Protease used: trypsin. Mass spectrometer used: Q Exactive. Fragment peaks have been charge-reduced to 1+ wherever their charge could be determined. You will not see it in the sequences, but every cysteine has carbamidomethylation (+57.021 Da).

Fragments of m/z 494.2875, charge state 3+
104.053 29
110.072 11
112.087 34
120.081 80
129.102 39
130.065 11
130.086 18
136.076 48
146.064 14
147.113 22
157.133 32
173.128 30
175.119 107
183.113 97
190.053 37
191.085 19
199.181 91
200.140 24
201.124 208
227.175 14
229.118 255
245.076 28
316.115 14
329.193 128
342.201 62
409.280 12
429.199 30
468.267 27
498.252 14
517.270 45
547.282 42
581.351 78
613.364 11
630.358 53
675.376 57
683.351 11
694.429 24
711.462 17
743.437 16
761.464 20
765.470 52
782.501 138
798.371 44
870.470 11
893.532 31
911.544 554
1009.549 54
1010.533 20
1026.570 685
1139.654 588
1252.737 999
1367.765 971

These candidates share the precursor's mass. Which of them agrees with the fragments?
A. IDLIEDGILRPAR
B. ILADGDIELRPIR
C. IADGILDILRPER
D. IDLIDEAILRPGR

The answer is D. b and y ions matched in the spectrum: 8 for A, 3 for B, 2 for C and 11 for D.

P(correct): 0.99
Interpreted peaks: R-NH3 immonium (112.087) | y1 (175.119) | int(LI-CO) (199.181) | a2 (201.124) | int(LI) (227.175) | b2 (229.118) | int(DE) (245.076) | int(DEA) (316.115) | y3 (329.193) | b3 (342.201) | int(IDEA) (429.199) | y4-NH3 (468.267) | y5-NH3 (581.351) | y12-H2O^2+ (675.376) | y6 (711.462) | y7-NH3 (765.470) | y7 (782.501) | y8-H2O (893.532) | y8 (911.544) | y9-NH3 (1009.549) | y9 (1026.570) | y10 (1139.654) | y11 (1252.737) | y12 (1367.765)